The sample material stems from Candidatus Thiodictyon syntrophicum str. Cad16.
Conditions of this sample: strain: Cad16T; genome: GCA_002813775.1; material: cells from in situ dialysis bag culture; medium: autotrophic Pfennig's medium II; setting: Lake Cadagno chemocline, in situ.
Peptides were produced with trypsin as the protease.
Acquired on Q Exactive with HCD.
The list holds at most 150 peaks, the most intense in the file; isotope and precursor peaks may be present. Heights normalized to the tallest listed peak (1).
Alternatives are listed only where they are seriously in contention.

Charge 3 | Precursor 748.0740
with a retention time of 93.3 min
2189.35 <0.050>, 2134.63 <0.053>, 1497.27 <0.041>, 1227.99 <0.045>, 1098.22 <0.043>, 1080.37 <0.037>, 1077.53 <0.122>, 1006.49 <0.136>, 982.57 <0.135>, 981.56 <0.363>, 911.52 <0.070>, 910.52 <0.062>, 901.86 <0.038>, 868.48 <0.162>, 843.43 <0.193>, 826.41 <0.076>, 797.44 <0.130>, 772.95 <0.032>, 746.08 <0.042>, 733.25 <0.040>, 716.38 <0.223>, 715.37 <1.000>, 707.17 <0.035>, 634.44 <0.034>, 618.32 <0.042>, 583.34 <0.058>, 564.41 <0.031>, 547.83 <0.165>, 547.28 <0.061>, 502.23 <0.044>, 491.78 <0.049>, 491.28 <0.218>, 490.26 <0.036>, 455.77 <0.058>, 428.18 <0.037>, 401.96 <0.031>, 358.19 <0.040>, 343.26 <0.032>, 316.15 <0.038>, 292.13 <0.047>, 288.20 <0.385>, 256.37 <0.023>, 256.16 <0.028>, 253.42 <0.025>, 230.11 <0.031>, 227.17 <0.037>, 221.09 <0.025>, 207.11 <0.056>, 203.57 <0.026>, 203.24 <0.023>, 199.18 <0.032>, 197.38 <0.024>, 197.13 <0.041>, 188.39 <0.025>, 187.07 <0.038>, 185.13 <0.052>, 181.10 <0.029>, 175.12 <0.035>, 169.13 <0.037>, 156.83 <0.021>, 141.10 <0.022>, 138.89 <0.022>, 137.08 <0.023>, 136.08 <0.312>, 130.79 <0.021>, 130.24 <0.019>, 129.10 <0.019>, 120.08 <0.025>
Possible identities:
  ILEQEALLALAAYQPAGSDLR (99%)
PTMs: none | Molecular formula: C100H164N26O32 | Calculated mass: 2241.2005 Da | Mass error: -0.1 ppm | Matched intensity: 66% | Backbone bonds with an ion: 13 of 20 | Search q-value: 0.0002 | Protein: Phosphate-specific transport system accessory protein PhoU (THSYN_30800, A0A2K8UIJ1) | Position in protein: 56-76 | Taxon: Candidatus Thiodictyon | Measured neutral mass: 2241.200 Da | Stretches of unproven order: E3-L7, L10-A11, S18-D19
Labelled peaks: [(136.08, "imm. Y"), (137.08, "imm. Y isotope"), (175.12, "y1"), (185.13, "internal AL"), (199.18, "a2"), (227.17, "b2"), (256.16, "internal ALA"), (288.20, "y2"), (292.13, "internal YQ"), (316.15, "internal SDL"), (358.19, "y7 2+"), (428.18, "internal PAGSD"), (490.26, "y4"), (547.28, "y5"), (618.32, "y6"), (715.37, "y7"), (716.38, "y7 isotope"), (797.44, "b7"), (826.41, "y8-NH3"), (843.43, "y8"), (910.52, "b8"), (911.52, "b8 isotope"), (981.56, "b9"), (982.57, "b9 isotope"), (1006.49, "y9"), (1077.53, "y10")]